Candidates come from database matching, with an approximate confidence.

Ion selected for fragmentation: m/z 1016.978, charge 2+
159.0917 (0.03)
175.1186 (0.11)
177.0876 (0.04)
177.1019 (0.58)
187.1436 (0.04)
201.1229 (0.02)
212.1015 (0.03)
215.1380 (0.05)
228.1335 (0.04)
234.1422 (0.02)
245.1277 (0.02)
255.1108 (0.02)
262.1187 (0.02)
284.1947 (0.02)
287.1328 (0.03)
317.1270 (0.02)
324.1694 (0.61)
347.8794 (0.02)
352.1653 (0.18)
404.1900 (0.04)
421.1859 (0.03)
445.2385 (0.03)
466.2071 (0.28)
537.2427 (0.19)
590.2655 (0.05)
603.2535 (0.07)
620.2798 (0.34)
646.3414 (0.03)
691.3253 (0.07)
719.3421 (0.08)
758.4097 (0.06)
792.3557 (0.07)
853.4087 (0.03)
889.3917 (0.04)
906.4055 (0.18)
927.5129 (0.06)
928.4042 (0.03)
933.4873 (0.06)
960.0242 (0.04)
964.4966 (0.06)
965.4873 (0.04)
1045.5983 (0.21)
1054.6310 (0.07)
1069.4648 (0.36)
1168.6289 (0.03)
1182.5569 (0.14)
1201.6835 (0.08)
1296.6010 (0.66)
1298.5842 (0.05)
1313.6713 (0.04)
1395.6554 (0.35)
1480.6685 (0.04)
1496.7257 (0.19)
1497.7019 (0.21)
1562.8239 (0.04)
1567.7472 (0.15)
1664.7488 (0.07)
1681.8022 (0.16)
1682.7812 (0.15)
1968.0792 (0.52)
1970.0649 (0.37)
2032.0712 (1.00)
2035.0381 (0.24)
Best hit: [+57.0215]-FFNATVNLYNTTWNDR
Est. probability: 65%
Explained peaks:
159.0917: imm(W)
175.1186: y1
177.1019: a1
201.1229: int. TV
228.1335: int. NL
262.1187: int. FN
287.1328: int. NAT
324.1694: a2
352.1653: b2
404.1900: y3
466.2071: b3
537.2427: b4
590.2655: y4
620.2798: b5-H2O
691.3253: y5
719.3421: b6-H2O
792.3557: y6
889.3917: y7-NH3
906.4055: y7
964.4966: b8
1069.4648: y8
1182.5569: y9
1296.6010: y10
1395.6554: y11
1496.7257: y12
1567.7472: y13
1664.7488: y14-NH3
1681.8022: y14

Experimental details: Organism of origin: Flavobacterium johnsoniae. Sample conditions: strain: CJ1827 (streptomycin-resistant derivative of ATCC 17061); material: cell lysate; medium: Casitone Yeast Extract (CYE); extract: anti-GFP co-immunoprecipitation after DSSO cross-linking. The proteins were cleaved with trypsin. Instrument: Q Exactive Plus. Peaks come from MaxQuant's processed lists, in which most multiply charged fragments are given as 1+.